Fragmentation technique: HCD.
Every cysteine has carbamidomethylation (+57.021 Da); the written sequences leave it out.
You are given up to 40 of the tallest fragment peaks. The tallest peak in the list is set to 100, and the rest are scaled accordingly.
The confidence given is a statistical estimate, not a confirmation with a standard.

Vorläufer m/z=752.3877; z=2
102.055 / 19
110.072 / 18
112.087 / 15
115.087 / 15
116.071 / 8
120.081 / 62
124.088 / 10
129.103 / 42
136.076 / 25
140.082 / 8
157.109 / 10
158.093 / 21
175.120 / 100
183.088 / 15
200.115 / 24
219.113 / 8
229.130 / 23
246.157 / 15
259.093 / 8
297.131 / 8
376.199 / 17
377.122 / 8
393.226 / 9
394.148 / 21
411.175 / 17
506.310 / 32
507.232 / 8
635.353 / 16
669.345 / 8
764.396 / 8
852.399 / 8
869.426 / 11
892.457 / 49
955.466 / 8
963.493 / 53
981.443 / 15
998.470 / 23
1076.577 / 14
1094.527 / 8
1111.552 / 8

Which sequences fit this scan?
[Carbamyl]-RNNLAGAEELFAR
Certainty: 0.99

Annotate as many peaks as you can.
175.120 [y1], 120.081 [imm F], 963.493 [y9], 892.457 [y8], 506.310 [y4], 200.115 [b1], 998.470 [b9], 229.130 [y2-NH3], 158.093 [y1-NH3], 102.055 [imm E], 376.199 [y3-NH3], 411.175 [b3-NH3], 635.353 [y5], 246.157 [y2], 112.087 [imm R-NH3], 981.443 [b9-NH3], 1076.577 [y10], 869.426 [b8], 157.109 [y1-H2O], 393.226 [y3], 259.093 [internal EE], 297.131 [b2-NH3], 669.345 [b6], 219.113 [internal FA], 1094.527 [b10-NH3], 764.396 [y6], 1111.552 [b10], 852.399 [b8-NH3]

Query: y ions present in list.
y1, y2, y3, y4, y5, y6, y8, y9 and y10.

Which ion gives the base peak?
That's y1 at m/z 175.120, in other words the last residue (R), charge 1+.